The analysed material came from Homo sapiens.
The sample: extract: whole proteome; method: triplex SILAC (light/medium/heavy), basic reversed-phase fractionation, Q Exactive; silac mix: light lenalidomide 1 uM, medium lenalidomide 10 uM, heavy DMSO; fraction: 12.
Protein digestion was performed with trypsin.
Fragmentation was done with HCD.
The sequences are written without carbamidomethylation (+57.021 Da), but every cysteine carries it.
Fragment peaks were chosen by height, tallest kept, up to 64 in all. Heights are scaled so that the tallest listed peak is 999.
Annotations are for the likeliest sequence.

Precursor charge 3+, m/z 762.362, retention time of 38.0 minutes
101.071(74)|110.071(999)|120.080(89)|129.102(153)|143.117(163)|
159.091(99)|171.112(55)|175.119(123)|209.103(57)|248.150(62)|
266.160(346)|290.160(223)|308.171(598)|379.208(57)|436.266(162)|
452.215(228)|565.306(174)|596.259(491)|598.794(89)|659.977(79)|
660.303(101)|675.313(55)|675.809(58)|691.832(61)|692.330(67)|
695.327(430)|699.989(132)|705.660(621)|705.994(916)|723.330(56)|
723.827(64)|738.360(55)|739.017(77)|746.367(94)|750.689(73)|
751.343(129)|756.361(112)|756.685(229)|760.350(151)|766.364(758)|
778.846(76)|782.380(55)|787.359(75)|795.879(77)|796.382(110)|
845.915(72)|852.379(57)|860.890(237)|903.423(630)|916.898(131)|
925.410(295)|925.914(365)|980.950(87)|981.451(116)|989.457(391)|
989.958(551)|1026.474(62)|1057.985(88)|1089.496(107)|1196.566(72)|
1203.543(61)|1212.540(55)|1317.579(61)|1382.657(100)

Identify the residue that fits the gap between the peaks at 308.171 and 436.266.
The gap amounts to 128.095; the matching residue is lysine (K) at residue mass 128.095.

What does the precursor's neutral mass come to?
First m/z − 1.00728, then × 3: 2284.064 Da.

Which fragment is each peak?
175.119: y1 +R | 379.208: y3 +GF | 596.259: y5 +GC | 695.327: y6 +V | 766.364: y7 +A | 903.423: y8 +H | 452.215: y8++ | 1089.496: y9 +W | 1203.543: y10 +N | 1317.579: y11 +N | 723.330: y12++ +Q | 787.359: y13++ +Q | 860.890: y14++ +F | 925.410: y15++ +E | 989.457: y16++ +K | 659.977: y16+++ | 1057.985: y17++ +H | 705.660: y17+++ | 171.112: b2 +AV | 308.171: b3 +H | 436.266: b4 +K | 565.306: b5 +E | 598.794: b10++ | 1382.657: b11 +W | 691.832: b11++ | 795.879: b13++ +HA | 778.846: y13-NH3++ | 852.379: y14-NH3++ | 916.898: y15-NH3++ | 980.950: y16-NH3++ | 290.160: b3-H2O | 143.117: a2 | 756.361: p-H2O+++ | 756.685: p-NH3+++ | 209.103: int(HA) | 266.160: int(HK) | 101.071: immonium Q | 110.071: immonium H | 120.080: immonium F | 159.091: immonium W | 692.330: b11++ M+1 | 705.994: y17+++ M+1 | 723.827: y12++ M+1 | 796.382: b13++ M+1 | 925.914: y15++ M+1 | 981.451: y16-NH3++ M+1 | 989.958: y16++ M+1

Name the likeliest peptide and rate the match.
AVHKEFQQNNWHAVGCGFR
ID confidence: 99%